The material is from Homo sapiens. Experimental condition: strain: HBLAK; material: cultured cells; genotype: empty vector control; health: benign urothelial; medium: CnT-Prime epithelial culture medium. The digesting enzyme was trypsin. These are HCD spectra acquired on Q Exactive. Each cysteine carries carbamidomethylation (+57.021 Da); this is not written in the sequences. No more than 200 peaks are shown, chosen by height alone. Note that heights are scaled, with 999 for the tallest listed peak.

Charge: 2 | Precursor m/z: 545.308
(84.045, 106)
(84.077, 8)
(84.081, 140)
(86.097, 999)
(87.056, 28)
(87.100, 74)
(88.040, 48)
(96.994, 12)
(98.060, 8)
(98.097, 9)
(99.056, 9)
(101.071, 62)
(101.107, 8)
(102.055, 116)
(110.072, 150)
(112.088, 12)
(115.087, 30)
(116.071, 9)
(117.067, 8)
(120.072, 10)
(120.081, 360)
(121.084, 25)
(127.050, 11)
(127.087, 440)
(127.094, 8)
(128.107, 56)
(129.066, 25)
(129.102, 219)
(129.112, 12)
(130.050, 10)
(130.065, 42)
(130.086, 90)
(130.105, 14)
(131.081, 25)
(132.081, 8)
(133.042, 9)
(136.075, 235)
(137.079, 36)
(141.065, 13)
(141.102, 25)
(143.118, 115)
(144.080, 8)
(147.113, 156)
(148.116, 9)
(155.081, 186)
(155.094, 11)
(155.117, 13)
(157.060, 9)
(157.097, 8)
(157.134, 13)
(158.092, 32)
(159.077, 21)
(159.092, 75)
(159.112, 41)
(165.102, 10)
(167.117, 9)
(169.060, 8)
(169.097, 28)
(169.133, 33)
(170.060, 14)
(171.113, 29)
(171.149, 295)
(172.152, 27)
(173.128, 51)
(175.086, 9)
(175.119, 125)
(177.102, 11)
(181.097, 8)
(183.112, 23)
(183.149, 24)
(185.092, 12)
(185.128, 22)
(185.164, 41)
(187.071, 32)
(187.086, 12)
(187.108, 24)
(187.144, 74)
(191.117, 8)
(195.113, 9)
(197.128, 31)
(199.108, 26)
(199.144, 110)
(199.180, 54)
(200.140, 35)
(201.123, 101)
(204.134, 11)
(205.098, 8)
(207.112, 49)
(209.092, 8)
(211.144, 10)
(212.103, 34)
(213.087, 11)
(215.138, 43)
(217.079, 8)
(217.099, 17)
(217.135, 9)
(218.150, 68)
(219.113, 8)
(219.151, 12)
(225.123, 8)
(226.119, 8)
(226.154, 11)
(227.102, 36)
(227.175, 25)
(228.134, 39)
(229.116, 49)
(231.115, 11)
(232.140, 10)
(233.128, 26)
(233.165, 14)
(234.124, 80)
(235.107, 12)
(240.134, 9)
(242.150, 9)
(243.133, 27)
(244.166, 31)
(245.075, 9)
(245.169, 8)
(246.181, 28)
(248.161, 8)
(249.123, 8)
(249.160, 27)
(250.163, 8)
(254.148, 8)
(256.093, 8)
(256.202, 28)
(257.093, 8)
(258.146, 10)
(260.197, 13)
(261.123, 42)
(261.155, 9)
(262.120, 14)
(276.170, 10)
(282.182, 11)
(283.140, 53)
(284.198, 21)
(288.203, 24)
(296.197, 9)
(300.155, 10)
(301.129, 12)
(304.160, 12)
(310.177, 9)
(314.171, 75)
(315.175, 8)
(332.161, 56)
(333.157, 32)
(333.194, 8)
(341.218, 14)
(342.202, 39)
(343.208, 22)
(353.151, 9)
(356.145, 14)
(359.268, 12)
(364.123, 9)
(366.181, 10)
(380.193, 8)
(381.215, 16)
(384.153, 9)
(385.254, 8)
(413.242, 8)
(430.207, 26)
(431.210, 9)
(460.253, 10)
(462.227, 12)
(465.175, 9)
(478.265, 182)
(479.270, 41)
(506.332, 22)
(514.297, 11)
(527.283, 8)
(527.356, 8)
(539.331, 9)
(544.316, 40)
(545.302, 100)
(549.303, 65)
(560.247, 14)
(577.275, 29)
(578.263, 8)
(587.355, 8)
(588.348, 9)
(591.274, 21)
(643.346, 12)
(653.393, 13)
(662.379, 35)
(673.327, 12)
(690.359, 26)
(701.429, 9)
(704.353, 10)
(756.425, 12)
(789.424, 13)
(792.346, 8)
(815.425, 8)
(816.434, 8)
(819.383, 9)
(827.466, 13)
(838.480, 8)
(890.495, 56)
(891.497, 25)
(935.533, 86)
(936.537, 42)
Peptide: GPPNAFFLVK
Probability correct: 99%
Mods: none | Molecular formula: C54H80N12O12 | Calculated mass: 1088.6019 Da | Matched intensity: 40% | Bonds covered: 7 of 9 | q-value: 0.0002 | Protein match: Transcriptional enhancer factor TEF-5 (TEAD3, Q99594) | Location: 289-298 | Precursor neutral mass: 1088.601 Da | Stretches of unproven order: G1-P2, A5-F6
Ion assignments:
* 147.113 = y1+
* 246.181 = y2+
* 359.268 = y3+
* 506.332 = y4+
* 838.480 = y7+
* 935.533 = y8+
* 155.081 = b2+
* 366.181 = b4+
* 129.102 = y1-H2O+
* 130.086 = y1-NH3+
* 234.124 = b3-H2O+
* 127.087 = a2+
* 283.140 = PNA internal
* 333.157 = NAF internal
* 380.193 = PPNA internal
* 430.207 = PNAF internal
* 577.275 = PNAFF internal
* 690.359 = PNAFFL internal
* 84.081 = immonium K-NH3
* 86.097 = immonium L/I
* 87.056 = immonium N
* 101.107 = immonium K
* 120.081 = immonium F
* 87.100 = immonium L/I iso1
* 121.084 = immonium F iso1
* 148.116 = y1+ iso1
* 431.210 = PNAF internal iso1
* 936.537 = y8+ iso1